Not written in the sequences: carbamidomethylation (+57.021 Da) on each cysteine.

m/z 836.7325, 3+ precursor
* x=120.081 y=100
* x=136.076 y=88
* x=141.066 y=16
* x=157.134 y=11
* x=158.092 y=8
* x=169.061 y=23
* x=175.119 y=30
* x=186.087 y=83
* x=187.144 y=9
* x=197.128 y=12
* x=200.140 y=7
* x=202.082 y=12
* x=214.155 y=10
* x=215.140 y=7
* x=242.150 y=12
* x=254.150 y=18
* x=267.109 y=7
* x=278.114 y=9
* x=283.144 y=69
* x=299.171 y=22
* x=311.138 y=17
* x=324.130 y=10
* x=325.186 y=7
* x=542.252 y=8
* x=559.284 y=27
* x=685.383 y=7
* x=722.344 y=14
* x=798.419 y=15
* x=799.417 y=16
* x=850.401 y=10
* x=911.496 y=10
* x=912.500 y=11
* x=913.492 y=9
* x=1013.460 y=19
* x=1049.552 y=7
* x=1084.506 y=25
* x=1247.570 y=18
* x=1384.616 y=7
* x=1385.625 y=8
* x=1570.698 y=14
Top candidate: FYNSVITLGEHYAYQYPATDR
Confidence: 99%
Molecular formula: C116H162N28O35
Error: -0.0 ppm
Share of listed intensity explained: 65%
Cleavages seen: 10 of 20
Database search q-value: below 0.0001
From protein: Apolipoprotein N-acyltransferase (cutE, B4EV24)
Position in protein: 311-331
Protein's organism: Proteus mirabilis
Peak identities:
120.081,imm. F
136.076,imm. Y
283.144,a2
175.119,y1
559.284,y5
1084.506,y9
1013.460,y8
1247.570,y10
311.138,b2
1570.698,y13
722.344,y6
197.128,IT-H2O internal
202.082,NS internal
324.130,GEH internal
850.401,y7
187.144,IT-CO internal
278.114,YN internal
158.092,y1-NH3
542.252,y5-NH3
1385.625,y11 M+1
267.109,EH internal
1384.616,y11
215.140,IT internal

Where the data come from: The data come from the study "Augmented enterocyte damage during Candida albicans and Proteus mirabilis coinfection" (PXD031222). Species listed for the study: Candida albicans and Proteus mirabilis HI4320. Conditions of this sample: strain: HI4320; medium: KBM cell culture medium; treatment: none (unconditioned medium); time: 5 h. Protease for the digest: trypsin. The instrument in this experiment was Q Exactive HF.